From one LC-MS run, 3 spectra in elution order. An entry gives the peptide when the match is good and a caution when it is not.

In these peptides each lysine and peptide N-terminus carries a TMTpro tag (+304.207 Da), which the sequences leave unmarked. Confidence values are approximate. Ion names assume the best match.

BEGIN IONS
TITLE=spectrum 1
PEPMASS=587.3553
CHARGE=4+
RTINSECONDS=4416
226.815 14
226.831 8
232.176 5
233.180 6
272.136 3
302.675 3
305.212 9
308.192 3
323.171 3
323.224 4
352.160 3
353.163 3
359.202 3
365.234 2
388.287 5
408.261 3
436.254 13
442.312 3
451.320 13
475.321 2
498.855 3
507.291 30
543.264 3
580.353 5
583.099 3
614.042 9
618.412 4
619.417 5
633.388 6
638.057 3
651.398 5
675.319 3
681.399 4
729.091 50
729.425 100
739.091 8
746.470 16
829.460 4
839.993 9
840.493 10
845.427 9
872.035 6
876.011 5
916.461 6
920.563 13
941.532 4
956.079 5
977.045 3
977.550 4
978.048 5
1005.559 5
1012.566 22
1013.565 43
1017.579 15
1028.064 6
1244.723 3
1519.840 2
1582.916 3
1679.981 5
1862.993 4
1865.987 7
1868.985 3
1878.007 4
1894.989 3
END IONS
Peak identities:
mz,ion
305.212,tag ion
323.171,internal-PPQ
408.261,a1
436.254,b1
442.312,y2++
451.320,y1
498.855,y3++
507.291,b2
583.099,precursor-NH3++++
614.042,y11+++
829.460,b5
872.035,y10++
920.563,y11++
956.079,y12++
Leading candidate: MAPPQISAEVLKK with a sodium ion in place of a proton (+21.982 Da) (unlocalised)
Probability: 0.90

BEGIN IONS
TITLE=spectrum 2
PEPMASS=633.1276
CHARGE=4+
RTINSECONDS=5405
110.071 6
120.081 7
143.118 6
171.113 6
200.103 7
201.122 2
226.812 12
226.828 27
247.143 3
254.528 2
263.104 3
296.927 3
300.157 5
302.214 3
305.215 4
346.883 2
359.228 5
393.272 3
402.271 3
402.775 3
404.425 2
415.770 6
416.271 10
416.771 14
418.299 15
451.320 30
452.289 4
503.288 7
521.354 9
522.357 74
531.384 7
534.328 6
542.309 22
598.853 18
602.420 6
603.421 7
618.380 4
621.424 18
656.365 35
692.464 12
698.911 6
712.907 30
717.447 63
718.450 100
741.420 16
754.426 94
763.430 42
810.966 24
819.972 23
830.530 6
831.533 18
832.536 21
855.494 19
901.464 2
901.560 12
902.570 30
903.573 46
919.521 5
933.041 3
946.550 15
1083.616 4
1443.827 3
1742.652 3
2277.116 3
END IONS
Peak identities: -
Leading candidate: no peptide assigned

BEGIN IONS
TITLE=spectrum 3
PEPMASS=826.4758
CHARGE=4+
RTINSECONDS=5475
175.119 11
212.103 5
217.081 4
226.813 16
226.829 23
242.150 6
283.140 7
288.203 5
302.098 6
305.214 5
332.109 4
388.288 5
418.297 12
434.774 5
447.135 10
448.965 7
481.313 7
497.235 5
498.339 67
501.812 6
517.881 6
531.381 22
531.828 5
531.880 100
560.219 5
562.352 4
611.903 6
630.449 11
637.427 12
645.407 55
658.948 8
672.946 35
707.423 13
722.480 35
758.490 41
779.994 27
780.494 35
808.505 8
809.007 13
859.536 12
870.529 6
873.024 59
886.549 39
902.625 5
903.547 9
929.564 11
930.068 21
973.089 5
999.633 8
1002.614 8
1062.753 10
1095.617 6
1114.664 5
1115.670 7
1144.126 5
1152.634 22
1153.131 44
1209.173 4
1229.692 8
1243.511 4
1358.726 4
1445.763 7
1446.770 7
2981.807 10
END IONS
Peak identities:
mz,ion
175.119,y1
212.103,internal-PN
217.081,internal-SE
242.150,internal-IQ
283.140,internal-PNA
288.203,y2
302.098,internal-N[+0.9840]GE
305.214,tag ion
332.109,internal-SED
418.297,b1
447.135,internal-SEDD
481.313,y4-NH3
497.235,internal-PNAVN[+0.9840]
498.339,y4
531.381,b2
531.880,b4++
630.449,b3
637.427,b6++
645.407,y5
672.946,b7++
722.480,b8++
758.490,y6
779.994,b9++
780.494,b9++ 13C
808.505,b10++
809.007,b10++ 13C
873.024,b11++
886.549,y7
929.564,b12++
930.068,b12++ 13C
973.089,b13++
999.633,y8
1062.753,b4
1114.664,y9
1115.670,y9 13C
1144.126,b16-NH3++
1152.634,b16++
1153.131,b16++ 13C
1209.173,b17++
1229.692,y10
1358.726,y11
1445.763,y12
1446.770,y12 13C
Leading candidate: LIVKPNAVN[+0.9840]GELSEDDIQLFPLLR
Probability: 0.99
Bonds covered: 21 of 23

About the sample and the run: Proteins were proteolysed with trypsin. Mass spectrometer: Orbitrap Fusion Lumos.